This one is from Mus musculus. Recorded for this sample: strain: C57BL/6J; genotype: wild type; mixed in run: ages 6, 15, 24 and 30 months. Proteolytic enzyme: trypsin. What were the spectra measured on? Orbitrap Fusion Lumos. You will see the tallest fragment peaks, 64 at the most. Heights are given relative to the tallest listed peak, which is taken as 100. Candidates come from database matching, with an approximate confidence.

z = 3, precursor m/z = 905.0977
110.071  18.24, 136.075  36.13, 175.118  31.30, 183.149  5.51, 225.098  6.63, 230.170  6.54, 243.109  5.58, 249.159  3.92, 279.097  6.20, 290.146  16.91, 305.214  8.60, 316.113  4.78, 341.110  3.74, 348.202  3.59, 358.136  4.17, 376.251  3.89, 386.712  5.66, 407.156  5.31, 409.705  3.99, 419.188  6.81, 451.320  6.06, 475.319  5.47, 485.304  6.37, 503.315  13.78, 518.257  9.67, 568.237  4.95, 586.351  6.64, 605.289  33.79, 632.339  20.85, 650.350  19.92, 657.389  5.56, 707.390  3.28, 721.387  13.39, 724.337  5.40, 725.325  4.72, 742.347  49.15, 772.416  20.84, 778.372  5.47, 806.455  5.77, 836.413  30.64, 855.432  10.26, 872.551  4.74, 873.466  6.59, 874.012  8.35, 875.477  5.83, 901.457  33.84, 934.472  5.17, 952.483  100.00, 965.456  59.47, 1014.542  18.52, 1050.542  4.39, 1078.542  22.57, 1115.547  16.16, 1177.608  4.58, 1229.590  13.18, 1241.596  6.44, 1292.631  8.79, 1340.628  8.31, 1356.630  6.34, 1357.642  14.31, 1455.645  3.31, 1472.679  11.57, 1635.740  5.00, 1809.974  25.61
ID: [+304.2071]-PTM[+15.9949]ADELYDQNYPIHSVEDR, 98%
PTMs: a TMTpro tag on the N-terminus and oxidation on M3
Elemental formula: C111[13C]7H178N28[15N]2O41S
Calculated monoisotopic mass: 2712.2662 Da
Error: +1.9 ppm
Matched intensity: 87%
Species: Mus musculus
Observed mass: 2712.271 Da
Residues the ladder does not order: P1-T2
Labelled peaks: 110.071 is immonium H | 136.075 is immonium Y | 175.118 is y1 | 225.098 is int HS | 243.109 is int QN | 279.097 is int YD | 290.146 is y2 | 305.214 is tag ion | 316.113 is int ADE | 348.202 is int PIH | 358.136 is int DQN | 407.156 is int YDQ | 419.188 is y3 | 475.319 is a2 | 485.304 is b2-H2O | 503.315 is b2 | 518.257 is y4 | 586.351 is b3-CH4SO | 605.289 is y5 | 632.339 is b3-H2O | 650.350 is b3 | 657.389 is b4-CH4SO | 721.387 is b4 | 724.337 is y6-H2O | 725.325 is y6-NH3 | 742.347 is y6 | 772.416 is b5-CH4SO | 836.413 is b5 | 855.432 is y7 | 901.457 is b6-CH4SO | 934.472 is y8-H2O | 952.483 is y8 | 965.456 is b6 | 1014.542 is b7-CH4SO | 1050.542 is a7 | 1078.542 is b7 | 1115.547 is y9 | 1177.608 is b8-CH4SO | 1229.590 is y10 | 1241.596 is b8 | 1292.631 is b9-CH4SO | 1340.628 is y11-NH3 | 1356.630 is b9 | 1357.642 is y11 | 1455.645 is y12-NH3 | 1472.679 is y12 | 1635.740 is y13